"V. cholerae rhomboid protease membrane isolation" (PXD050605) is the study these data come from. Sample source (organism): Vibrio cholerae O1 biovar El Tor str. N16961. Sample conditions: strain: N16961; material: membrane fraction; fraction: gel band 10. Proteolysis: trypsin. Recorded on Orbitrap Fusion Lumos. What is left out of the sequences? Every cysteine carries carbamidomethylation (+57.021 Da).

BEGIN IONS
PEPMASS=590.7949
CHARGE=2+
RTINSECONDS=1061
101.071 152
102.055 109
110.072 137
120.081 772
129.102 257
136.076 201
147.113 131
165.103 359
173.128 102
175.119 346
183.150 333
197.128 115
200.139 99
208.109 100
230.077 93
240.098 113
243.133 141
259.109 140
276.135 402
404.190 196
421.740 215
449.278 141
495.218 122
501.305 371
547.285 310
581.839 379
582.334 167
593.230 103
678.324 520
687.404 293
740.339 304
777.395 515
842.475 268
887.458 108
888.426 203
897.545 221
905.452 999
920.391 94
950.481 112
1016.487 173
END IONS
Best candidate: FQQVMSGIDR
Confidence: firm
Not ruled out: nothing close
Calculated monoisotopic mass: 1179.5706 Da
Matched intensity: 48%
Backbone bonds with an ion: 5 of 9
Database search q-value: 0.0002
Fragment matches: 905.45: y8, 120.08: immonium F, 678.32: y6, 777.40: y7, 276.14: b2, 175.12: y1, 547.29: y5, 888.43: y8-17, 404.19: b3, 1016.49: y9-17, 101.07: immonium Q, 259.11: b2-17